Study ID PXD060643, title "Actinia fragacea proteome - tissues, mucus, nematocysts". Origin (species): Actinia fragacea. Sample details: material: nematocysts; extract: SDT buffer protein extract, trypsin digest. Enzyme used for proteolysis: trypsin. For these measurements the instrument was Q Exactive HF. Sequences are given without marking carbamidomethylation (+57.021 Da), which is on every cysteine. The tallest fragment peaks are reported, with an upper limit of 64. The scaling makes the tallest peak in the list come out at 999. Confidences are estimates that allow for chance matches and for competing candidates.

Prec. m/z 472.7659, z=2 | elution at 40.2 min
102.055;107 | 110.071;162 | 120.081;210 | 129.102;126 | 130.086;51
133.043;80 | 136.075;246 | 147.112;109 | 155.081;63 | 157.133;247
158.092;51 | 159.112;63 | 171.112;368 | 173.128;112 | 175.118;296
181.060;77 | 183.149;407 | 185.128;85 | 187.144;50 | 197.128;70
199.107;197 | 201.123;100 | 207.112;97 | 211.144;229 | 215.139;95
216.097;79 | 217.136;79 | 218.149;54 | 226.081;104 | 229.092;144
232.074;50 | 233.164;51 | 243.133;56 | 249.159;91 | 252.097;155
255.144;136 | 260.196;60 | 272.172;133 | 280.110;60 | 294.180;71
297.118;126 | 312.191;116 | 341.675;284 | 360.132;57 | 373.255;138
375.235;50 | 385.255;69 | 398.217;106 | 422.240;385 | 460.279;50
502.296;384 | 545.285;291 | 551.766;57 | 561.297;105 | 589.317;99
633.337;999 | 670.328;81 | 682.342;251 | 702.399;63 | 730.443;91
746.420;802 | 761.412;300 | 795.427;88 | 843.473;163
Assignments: 175.118 (y1 +R), 373.255 (y3 +VV), 502.296 (y4 +E), 633.337 (y5 +M), 746.420 (y6 +L), 843.473 (y7 +P), 422.240 (y7++), 199.107 (b2 +TP), 312.191 (b3 +L), 158.092 (y1-NH3), 294.180 (b3-H2O), 171.112 (a2), 102.055 (immonium E)
Rank 1: TPLMEVVR, probability 0.99
PTMs: none
Theoretical neutral mass: 943.5161 Da
Precursor mass error: +1.2 ppm
Intensity explained: 40%
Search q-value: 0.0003
From protein: Poly [ADP-ribose] polymerase (LOC116301314, A0A6P8IH89)
Protein positions: 714-721
Precursor neutral mass: 943.517 Da
Residues the ladder does not order: none